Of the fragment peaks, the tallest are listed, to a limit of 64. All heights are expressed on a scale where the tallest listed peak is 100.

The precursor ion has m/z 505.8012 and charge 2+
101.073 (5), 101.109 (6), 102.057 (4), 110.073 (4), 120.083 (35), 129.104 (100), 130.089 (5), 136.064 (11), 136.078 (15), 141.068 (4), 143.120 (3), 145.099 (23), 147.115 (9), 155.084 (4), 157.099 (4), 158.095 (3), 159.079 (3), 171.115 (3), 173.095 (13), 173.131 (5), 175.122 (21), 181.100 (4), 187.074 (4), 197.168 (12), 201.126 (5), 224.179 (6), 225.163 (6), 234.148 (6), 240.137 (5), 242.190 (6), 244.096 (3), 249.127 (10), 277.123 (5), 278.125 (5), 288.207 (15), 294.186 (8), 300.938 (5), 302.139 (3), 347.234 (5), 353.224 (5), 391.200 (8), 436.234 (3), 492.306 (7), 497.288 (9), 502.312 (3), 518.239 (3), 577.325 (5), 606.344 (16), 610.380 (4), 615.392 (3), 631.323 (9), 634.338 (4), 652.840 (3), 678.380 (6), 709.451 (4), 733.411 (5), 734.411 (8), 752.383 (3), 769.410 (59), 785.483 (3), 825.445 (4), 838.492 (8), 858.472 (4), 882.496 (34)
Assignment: KLYNGFLR
Probability correct: 99%
PTMs: none
Chemical formula: C48H75N13O11
Error: +16.8 ppm
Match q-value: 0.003
Ions assigned:
  175.122 y1
  288.207 y2
  606.344 y5
  769.410 y6
  882.496 y7
  242.190 b2
  158.095 y1-17
  752.383 y6-17
  224.179 b2-18
  225.163 b2-17
  101.109 a1
  497.288 precursor-17(2+)
  120.083 immonium F
  136.078 immonium Y

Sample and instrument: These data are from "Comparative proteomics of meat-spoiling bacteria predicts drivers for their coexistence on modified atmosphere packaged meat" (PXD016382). The peptides come from proteins digested with trypsin. The peptide ions were fragmented by HCD; the mass spectrometer was Q Exactive HF-X.